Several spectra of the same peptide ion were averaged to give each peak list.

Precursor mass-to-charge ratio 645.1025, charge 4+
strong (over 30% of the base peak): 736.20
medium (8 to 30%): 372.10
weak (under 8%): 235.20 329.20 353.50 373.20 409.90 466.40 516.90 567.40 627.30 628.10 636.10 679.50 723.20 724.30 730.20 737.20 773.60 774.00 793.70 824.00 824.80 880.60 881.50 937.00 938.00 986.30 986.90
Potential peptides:
* AKGDPHVLLTTSAGNIELELDKQK: 0.90
Bonds covered: 7 of 23; Protein: Peptidyl-prolyl cis-trans isomerase A (ppiA, P0AFL3); Residues: 25-48; Species: Escherichia coli; Order taken from the database: A1-K2, G3-D4, P5-H6, T11-K24
Fragment ions:
- 372.10: b4
- 373.20: b4 isotope
- 466.40: b9 2+
- 736.20: y20 3+
- 773.60: y14 2+
- 793.70: y22 3+
- 824.00: y15 2+
- 880.60: y16 2+
- 937.00: y17 2+
- 986.90: y18 2+

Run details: Derived from Escherichia coli. Fragmentation type: CID. Fragment tolerance: 0.5 m/z.